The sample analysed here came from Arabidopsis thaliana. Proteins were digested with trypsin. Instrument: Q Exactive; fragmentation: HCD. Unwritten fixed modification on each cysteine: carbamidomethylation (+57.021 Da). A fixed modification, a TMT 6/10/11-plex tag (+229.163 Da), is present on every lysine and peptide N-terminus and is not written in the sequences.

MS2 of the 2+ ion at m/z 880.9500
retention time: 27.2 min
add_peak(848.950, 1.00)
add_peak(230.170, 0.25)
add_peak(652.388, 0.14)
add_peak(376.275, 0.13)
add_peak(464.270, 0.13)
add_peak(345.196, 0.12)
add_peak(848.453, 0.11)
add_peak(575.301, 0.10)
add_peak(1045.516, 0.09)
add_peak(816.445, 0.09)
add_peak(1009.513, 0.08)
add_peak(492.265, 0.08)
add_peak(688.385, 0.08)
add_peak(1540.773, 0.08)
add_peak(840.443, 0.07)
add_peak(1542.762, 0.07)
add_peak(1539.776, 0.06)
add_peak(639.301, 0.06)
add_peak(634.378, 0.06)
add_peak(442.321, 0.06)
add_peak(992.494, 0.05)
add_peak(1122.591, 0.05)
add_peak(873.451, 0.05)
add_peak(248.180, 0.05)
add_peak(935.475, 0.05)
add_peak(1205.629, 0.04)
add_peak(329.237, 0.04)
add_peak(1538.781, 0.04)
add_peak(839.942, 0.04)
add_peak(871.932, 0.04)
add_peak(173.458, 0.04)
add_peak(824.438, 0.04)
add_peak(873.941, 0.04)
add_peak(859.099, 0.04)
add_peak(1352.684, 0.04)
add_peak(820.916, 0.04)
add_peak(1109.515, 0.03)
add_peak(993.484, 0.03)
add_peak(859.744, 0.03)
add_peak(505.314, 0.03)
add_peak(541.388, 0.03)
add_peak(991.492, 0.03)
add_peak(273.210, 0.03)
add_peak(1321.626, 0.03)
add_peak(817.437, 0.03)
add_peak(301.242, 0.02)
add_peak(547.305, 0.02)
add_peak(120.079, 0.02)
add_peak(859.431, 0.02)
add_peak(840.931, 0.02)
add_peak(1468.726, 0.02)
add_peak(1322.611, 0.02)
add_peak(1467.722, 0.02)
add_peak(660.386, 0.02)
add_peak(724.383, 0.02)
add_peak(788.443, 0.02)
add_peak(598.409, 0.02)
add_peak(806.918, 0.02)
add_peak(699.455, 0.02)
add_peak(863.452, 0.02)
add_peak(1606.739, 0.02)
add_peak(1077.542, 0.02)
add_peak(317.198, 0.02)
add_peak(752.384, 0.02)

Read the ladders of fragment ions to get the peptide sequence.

The precursor appears at m/z 880.9500 with charge 2+; its neutral mass is 1759.885 Da.

Series: y; read from: C-terminus; start: water plus a proton (19.018):
y1 376.275: +357.257 = K(+229.16)
y2 505.314: +129.039 = E
y3 652.388: +147.074 = F
y5 824.438: +172.050 = a gap, perhaps D + G
y7 1009.513: +185.075 = a gap, perhaps A + N, or G + Q
y8 1122.591: +113.078 = L/I
Last y ion to whole peptide (MH+): 638.30 = a stretch that the mass alone does not identify

The b series is read from the N-terminus and starts from a proton (1.007):
b1 345.196: +344.189 = D with the terminal +229.16
b2 492.265: +147.069 = F
b3 639.301: +147.036 = M(+15.99)
b4 752.384: +113.083 = L/I
b 1109.515: +357.131 = a stretch that the mass alone does not identify
Between the last b ion and the whole peptide (MH+ - H2O): 633.37 = a stretch that the mass alone does not identify

Reading, N- to C-terminus: DFM(+15.99)L[185.075 Da][172.050 Da]FEK (unresolved stretches are given as masses). Read L as L or I.

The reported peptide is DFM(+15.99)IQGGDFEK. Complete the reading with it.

The gap of 185.075 is QG, calculated 185.080.
The gap of 172.050 is GD, calculated 172.048.
The peptide's calculated mass is 1759.886 Da.

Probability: 0.99
Interpreted peaks: 376.28: y(1); 505.31: y(2); 652.39: y(3); 824.44: y(5); 1009.51: y(7); 1122.59: y(8); 345.20: b(1); 492.27: b(2); 639.30: b(3); 752.38: b(4); 1109.52: b(8); 634.38: y(3)-H2O; 863.45: y(6)-H2O; 991.49: y(7)-H2O; 992.49: y(7)-NH3; 1205.63: y(9)-CH4SO; 575.30: b(3)-CH4SO; 688.39: b(4)-CH4SO; 816.45: b(5)-CH4SO; 1045.52: b(8)-CH4SO; 1321.63: b(10)-CH4SO; 317.20: a(1); 464.27: a(2); 848.95: precursor-CH4SO 2+; 871.93: precursor-H2O 2+; 120.08: imm(F); 230.17: intact tag